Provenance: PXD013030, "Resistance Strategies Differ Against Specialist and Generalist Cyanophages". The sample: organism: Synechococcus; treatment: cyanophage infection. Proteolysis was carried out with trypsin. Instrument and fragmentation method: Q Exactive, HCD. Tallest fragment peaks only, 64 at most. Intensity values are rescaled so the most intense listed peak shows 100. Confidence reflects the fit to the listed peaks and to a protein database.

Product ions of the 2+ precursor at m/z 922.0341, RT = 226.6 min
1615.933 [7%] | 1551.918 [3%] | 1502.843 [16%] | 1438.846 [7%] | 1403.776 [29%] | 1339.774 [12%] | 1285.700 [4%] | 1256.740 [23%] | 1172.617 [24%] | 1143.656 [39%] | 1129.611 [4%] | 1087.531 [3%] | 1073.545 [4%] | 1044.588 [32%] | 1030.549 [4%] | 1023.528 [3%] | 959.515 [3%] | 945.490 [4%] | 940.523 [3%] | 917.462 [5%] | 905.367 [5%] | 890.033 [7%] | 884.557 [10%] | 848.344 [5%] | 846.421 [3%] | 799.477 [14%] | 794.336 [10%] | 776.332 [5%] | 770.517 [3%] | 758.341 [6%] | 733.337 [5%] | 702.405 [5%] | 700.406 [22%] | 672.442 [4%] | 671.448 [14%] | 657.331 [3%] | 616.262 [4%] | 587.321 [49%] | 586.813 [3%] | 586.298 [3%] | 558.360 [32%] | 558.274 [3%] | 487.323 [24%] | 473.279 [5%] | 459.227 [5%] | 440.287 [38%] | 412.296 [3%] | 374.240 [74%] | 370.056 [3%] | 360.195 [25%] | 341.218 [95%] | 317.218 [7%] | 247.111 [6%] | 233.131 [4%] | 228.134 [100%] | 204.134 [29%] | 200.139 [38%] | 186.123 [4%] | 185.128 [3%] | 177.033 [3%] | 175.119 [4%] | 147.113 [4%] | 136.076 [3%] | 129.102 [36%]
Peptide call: (cam)-VALVM(ox)IVC(cam)NVIAIAVGK (prob. 0.75); else another sequence or form (prob. 0.25)
What each peak is:
1615.933 [7%] "y15" | 1551.918 [3%] "unknown" | 1502.843 [16%] "y14" | 1438.846 [7%] "y14-64" | 1403.776 [29%] "y13" | 1339.774 [12%] "y13-64" | 1285.700 [4%] "b11" | 1256.740 [23%] "y12" | 1172.617 [24%] "b10" | 1143.656 [39%] "y11" | 1129.611 [4%] "unknown" | 1087.531 [3%] "unknown" | 1073.545 [4%] "b9" | 1044.588 [32%] "y10" | 1030.549 [4%] "unknown" | 1023.528 [3%] "unknown" | 959.515 [3%] "unknown" | 945.490 [4%] "unknown" | 940.523 [3%] "unknown" | 917.462 [5%] "unknown" | 905.367 [5%] "unknown" | 890.033 [7%] "precursor-64^2" | 884.557 [10%] "y9" | 848.344 [5%] "unknown" | 846.421 [3%] "unknown" | 799.477 [14%] "b7" | 794.336 [10%] "unknown" | 776.332 [5%] "unknown" | 770.517 [3%] "y8" | 758.341 [6%] "unknown" | 733.337 [5%] "unknown" | 702.405 [5%] "unknown" | 700.406 [22%] "b6" | 672.442 [4%] "unknown" | 671.448 [14%] "y7" | 657.331 [3%] "unknown" | 616.262 [4%] "unknown" | 587.321 [49%] "b5" | 586.813 [3%] "unknown" | 586.298 [3%] "unknown" | 558.360 [32%] "y6" | 558.274 [3%] "unknown" | 487.323 [24%] "y5" | 473.279 [5%] "internal LVM(ox)I" | 459.227 [5%] "unknown" | 440.287 [38%] "b4" | 412.296 [3%] "unknown" | 374.240 [74%] "y4" | 370.056 [3%] "unknown" | 360.195 [25%] "internal LVM(ox)" | 341.218 [95%] "b3" | 317.218 [7%] "unknown" | 247.111 [6%] "internal VM(ox)" | 233.131 [4%] "unknown" | 228.134 [100%] "b2" | 204.134 [29%] "y2" | 200.139 [38%] "a2" | 186.123 [4%] "y2-18" | 185.128 [3%] "internal AL" | 177.033 [3%] "unknown" | 175.119 [4%] "unknown" | 147.113 [4%] "y1" | 136.076 [3%] "unknown" | 129.102 [36%] "a1"